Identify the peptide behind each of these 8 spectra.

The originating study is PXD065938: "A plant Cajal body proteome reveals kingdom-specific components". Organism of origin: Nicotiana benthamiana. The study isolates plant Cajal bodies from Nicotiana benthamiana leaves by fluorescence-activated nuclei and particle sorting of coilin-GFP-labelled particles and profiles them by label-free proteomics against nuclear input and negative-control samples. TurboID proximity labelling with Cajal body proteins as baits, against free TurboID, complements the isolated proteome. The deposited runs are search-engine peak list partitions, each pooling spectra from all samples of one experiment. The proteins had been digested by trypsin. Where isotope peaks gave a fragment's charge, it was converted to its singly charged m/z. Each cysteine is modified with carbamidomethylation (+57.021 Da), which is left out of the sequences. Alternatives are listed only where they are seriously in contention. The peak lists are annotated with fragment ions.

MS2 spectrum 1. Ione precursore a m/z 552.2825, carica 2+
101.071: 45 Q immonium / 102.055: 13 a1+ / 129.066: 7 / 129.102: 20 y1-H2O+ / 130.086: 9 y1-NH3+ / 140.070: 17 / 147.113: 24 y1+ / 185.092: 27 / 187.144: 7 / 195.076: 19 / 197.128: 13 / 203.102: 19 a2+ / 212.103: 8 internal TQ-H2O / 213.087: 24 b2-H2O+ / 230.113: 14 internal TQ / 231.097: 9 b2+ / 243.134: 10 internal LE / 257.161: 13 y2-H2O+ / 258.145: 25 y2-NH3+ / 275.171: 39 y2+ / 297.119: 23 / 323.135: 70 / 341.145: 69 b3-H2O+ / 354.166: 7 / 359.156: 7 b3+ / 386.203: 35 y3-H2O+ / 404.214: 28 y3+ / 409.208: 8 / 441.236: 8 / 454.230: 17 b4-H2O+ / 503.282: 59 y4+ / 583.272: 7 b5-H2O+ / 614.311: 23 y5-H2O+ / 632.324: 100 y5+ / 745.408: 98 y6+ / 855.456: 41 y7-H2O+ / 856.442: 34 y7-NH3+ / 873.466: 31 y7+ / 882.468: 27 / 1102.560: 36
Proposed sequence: ETQLEVEQK
ID confidence: firm, 99%
Runners-up: none
Formula: C46H78N12O19
Mass error: -0.2 ppm
Neutral mass: 1102.550 Da

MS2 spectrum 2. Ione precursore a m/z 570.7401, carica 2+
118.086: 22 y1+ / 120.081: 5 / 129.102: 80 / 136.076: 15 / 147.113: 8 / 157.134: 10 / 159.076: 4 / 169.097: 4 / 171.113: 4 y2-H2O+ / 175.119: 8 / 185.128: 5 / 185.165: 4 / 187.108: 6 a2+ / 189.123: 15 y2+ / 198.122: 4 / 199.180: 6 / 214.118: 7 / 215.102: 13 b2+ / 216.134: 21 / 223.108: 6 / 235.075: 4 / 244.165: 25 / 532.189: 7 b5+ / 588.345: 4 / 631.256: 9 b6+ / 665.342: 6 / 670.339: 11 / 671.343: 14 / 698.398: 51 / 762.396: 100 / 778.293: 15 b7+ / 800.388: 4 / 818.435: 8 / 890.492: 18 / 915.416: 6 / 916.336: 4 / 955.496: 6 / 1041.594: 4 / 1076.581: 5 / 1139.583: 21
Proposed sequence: VDSDDVM(+15.99)SSAV
ID confidence: firm, 99%
Runners-up: none
Formula: C44H73N11O22S
Mass error: +0.4 ppm
Neutral mass: 1139.466 Da

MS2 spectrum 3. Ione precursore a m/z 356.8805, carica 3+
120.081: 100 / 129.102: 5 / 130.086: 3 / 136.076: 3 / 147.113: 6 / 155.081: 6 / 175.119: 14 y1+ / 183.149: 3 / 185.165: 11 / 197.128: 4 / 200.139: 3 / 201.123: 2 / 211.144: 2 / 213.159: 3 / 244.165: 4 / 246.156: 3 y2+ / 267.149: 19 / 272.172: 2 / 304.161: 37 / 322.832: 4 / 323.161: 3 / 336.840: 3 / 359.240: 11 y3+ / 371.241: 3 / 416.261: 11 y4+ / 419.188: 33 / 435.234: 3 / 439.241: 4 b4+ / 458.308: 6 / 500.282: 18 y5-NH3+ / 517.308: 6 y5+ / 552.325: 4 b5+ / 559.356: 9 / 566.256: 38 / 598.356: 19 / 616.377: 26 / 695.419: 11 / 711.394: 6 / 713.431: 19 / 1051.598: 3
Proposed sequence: QRPGLTGIAR
ID confidence: firm, 99%
Runners-up: none
Formula: C45H81N17O13
Mass error: -0.3 ppm
Neutral mass: 1067.620 Da

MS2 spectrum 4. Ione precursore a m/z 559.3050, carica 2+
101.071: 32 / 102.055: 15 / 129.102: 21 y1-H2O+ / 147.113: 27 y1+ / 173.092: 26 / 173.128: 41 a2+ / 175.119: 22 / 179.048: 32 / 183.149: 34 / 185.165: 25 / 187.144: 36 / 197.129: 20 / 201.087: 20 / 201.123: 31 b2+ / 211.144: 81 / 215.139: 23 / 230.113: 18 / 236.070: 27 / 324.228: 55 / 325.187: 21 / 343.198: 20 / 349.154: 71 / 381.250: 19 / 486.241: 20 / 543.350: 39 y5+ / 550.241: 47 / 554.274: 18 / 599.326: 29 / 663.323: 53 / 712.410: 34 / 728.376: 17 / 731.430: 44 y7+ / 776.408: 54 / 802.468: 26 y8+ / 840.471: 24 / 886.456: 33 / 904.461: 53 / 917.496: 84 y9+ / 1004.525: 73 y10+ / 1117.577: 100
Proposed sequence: LSDASTPVSIK
ID confidence: good, 90%
Runners-up: none
Formula: C48H84N12O18
Mass error: -6.4 ppm
Neutral mass: 1116.595 Da

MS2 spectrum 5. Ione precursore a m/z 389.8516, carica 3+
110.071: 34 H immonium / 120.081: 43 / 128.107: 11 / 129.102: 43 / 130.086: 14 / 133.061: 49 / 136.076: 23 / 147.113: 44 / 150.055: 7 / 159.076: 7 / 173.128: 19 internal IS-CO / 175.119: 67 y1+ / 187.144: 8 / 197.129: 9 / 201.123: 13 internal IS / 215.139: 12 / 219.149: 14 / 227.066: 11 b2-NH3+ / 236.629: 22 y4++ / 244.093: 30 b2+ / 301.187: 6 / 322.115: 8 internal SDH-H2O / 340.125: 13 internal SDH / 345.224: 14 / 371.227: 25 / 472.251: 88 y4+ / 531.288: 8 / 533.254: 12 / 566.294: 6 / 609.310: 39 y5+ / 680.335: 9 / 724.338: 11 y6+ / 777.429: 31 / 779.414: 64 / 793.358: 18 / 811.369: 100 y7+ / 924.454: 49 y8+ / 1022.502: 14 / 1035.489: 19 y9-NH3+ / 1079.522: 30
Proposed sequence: DQISDHPAER
ID confidence: firm, 99%
Runners-up: none
Formula: C47H74N16O19
Mass error: +1.2 ppm
Neutral mass: 1166.533 Da

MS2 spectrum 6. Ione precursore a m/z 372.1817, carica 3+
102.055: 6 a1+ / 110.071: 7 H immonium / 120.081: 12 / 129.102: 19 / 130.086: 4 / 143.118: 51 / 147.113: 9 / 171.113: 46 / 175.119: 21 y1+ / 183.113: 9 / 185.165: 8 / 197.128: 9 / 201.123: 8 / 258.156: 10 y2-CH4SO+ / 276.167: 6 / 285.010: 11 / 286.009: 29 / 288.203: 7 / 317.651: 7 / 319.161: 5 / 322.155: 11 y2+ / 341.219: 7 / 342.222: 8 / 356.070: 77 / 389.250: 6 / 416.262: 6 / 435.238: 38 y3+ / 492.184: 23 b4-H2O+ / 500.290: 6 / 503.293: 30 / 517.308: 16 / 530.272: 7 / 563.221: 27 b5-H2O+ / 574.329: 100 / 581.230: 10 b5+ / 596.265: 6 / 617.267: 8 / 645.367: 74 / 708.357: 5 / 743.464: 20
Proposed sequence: EEHNAVLM(+15.99)R
ID confidence: firm, 99%
Runners-up: none
Formula: C45H75N15O16S
Mass error: -0.4 ppm
Neutral mass: 1113.523 Da

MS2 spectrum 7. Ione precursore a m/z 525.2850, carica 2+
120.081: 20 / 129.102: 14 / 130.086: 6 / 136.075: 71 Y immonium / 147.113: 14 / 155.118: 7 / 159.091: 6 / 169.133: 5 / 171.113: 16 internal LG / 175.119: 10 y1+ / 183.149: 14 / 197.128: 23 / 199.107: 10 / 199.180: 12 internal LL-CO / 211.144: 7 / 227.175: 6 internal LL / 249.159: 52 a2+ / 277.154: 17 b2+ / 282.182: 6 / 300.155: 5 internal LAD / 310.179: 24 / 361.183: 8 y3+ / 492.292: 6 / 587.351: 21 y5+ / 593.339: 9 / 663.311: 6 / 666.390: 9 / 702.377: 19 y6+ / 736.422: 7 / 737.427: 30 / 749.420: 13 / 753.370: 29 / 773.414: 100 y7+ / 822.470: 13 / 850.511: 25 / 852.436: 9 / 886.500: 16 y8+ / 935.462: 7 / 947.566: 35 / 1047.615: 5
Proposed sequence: YLADLLGER
ID confidence: firm, 99%
Runners-up: none
Formula: C47H76N12O15
Mass error: +0.1 ppm
Neutral mass: 1048.555 Da

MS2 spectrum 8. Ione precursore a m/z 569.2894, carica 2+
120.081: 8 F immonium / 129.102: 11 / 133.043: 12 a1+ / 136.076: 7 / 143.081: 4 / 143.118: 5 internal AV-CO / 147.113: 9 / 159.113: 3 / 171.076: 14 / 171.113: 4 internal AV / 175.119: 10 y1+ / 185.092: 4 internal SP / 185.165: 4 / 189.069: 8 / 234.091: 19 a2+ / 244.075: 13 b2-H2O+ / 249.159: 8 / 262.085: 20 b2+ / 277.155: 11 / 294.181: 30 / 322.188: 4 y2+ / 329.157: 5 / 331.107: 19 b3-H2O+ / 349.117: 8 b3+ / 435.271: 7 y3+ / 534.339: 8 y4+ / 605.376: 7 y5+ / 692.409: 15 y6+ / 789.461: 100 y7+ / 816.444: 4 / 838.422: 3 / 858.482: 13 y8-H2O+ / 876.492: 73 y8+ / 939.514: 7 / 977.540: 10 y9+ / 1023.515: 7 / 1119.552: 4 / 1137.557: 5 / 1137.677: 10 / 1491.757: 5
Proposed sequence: CTSPSAVIFR
ID confidence: firm, 99%
Runners-up: none
Formula: C49H80N14O15S
Mass error: -0.5 ppm
Neutral mass: 1136.564 Da